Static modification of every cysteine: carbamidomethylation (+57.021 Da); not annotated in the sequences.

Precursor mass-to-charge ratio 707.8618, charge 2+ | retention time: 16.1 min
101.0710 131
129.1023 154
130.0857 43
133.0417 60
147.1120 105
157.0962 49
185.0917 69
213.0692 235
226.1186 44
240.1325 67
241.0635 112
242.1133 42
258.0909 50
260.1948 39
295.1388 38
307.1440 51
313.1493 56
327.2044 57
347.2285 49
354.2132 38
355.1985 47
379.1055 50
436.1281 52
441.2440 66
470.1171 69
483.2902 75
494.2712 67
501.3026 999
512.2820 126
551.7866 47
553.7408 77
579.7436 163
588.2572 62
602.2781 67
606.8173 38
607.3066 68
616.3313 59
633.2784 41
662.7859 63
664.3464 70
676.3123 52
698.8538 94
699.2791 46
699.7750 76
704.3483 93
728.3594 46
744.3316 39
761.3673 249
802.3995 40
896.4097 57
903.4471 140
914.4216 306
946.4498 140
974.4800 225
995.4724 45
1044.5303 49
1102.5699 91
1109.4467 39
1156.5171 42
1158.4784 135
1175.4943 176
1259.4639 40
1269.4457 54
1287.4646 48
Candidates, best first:
1. SPQKATDADPGSLK, firm, 99%
Elemental formula: C59H99N17O23
Theoretical neutral mass: 1413.7100 Da
Error: -0.7 ppm
Share of listed intensity explained: 58%
Measured neutral mass: 1413.709 Da
Marked peaks: 147.1120 = y1, 260.1948 = y2, 347.2285 = y3, 501.3026 = y5, 616.3313 = y6, 802.3995 = y8, 903.4471 = y9, 974.4800 = y10, 1102.5699 = y11, 551.7866 = y11++, 664.3464 = y13++, 185.0917 = b2, 313.1493 = b3, 441.2440 = b4, 512.2820 = b5, 728.3594 = b7, 914.4216 = b9, 129.1023 = y1-H2O, 130.0857 = y1-NH3, 483.2902 = y5-H2O, 606.8173 = y12-H2O++, 607.3066 = y12-NH3++, 295.1388 = b3-H2O, 494.2712 = b5-H2O, 896.4097 = b9-H2O, 157.0962 = a2, 698.8538 = precursor-H2O++, 226.1186 = internal-PQ, 242.1133 = internal-PGS, 354.2132 = internal-PQK, 355.1985 = internal-PGSL, 101.0710 = immonium Q

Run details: The sample: run type: standard. MS2 fragmentation method: HCD. Source: synthetic peptides.